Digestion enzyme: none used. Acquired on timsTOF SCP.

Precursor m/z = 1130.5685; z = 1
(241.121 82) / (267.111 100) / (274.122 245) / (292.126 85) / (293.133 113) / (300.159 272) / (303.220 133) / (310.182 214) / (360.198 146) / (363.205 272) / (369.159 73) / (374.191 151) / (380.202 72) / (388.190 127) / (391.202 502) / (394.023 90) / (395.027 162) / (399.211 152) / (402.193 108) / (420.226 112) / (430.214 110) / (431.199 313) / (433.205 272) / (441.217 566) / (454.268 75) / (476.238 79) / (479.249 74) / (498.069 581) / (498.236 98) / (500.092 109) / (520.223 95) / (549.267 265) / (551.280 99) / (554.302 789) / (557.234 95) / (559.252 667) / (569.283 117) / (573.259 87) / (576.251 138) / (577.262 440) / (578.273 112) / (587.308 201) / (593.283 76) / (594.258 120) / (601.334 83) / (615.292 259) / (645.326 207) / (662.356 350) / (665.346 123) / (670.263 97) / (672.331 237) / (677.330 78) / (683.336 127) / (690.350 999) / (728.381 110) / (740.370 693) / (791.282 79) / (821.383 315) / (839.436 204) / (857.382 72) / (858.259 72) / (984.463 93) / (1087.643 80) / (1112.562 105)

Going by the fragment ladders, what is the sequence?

Neutral mass 1129.561 Da (precursor m/z 1130.5685, 1+).

The y-ion series, read from the C-terminus, with a start of 19.018 (water plus a proton):
y2 310.182: +291.164 = a mass that would fit K + Y
y3 441.217: +131.035 = M
y4 554.302: +113.085 = L/I
y5 683.336: +129.034 = E
y6 740.370: +57.034 = G
y7 839.436: +99.066 = V
From the end of the y ladder to the whole peptide (MH+): 291.13 = a mass that would fit Q + Y

b series, reading in from the N-terminus, initial value a proton (1.007):
b 292.126: +291.119 = a mass that would fit Q + Y
b 391.202: +99.076 = V
b 577.262: +186.060 = a mass that would fit W, or A + D, or E + G
b 690.350: +113.088 = L/I
b 821.383: +131.033 = M
b 984.463: +163.080 = Y
Subtracting water and the last b ion from MH+: 128.09 = K

Result: (291.119 Da)VGELMYK, incomplete where a mass is shown. Mass does not tell L from I, so L stands for either.

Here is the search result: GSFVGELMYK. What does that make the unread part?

GSF accounts for the 291.119 gap (calc. 291.122).
The whole peptide comes to 1129.548 Da, against 1129.561 measured.

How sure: confident, 99%
Ion assignments: 292.126 b3+; 300.159 int GEL; 310.182 y2+; 363.205 a4+; 391.202 b4+; 430.214 b5-H2O+; 431.199 int GELM; 433.205 int FVGE; 441.217 y3+; 549.267 a6+; 554.302 y4+; 559.252 b6-H2O+; 577.262 b6+; 578.273 b6+ M+1; 662.356 a7+; 665.346 y5-H2O+; 672.331 b7-H2O+; 683.336 y5+; 690.350 b7+; 740.370 y6+; 821.383 b8+; 839.436 y7+; 984.463 b9+; 1112.562 parent-H2O+